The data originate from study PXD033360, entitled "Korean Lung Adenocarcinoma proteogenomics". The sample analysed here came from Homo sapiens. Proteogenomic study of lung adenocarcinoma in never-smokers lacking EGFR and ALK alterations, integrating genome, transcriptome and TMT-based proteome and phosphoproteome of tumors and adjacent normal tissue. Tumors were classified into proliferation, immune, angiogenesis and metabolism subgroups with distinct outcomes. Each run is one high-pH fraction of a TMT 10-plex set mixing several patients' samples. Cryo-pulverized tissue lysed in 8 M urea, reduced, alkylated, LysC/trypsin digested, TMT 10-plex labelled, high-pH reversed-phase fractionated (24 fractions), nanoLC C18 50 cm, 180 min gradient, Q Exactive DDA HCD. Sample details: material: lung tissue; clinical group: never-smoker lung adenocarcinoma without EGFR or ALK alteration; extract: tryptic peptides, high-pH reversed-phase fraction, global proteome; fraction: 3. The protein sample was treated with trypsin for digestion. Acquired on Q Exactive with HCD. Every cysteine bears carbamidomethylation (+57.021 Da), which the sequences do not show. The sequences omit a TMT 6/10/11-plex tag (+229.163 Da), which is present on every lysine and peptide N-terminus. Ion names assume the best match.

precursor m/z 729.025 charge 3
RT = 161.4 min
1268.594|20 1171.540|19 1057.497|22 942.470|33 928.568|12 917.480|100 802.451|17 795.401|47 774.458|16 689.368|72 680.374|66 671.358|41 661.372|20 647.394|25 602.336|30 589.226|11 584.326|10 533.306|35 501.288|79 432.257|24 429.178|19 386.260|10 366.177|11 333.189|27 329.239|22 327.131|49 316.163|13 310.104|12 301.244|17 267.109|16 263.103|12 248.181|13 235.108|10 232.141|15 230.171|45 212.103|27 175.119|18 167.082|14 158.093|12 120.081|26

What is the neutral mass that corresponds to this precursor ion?
2184.053 Da = 3 × (m/z − 1.00728).

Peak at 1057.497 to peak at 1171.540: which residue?
The gap is 114.043, which matches asparagine (N), residue mass 114.043.

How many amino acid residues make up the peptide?
18 amino acid residues.

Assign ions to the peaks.
Imm-F at 120.081, y1-NH3 at 158.093, y1 at 175.119, int. PN at 212.103, intact tag at 230.171, y2 at 232.141, int. DF-CO at 235.108, int. DF at 263.103, a1 at 301.244, y3-NH3 at 316.163, int. DPN at 327.131, b1 at 329.239, y3 at 333.189, b2 at 386.260, y4 at 432.257, b3 at 501.288, y5 at 533.306, b4-H2O at 584.326, int. PNDFD at 589.226, b4 at 602.336, a5 at 661.372, b5-H2O at 671.358, y6 at 680.374, b5 at 689.368, a6 at 774.458, y7 at 795.401, b6 at 802.451, b7 at 917.480, y8 at 942.470, y9 at 1057.497, y10 at 1171.540, y11 at 1268.594

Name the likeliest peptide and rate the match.
1) VGDTSLDPNDFDFTVTGR: secure, 99%

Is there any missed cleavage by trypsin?
It has none.

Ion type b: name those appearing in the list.
b1, b2, b3, b4, b5, b6 and b7.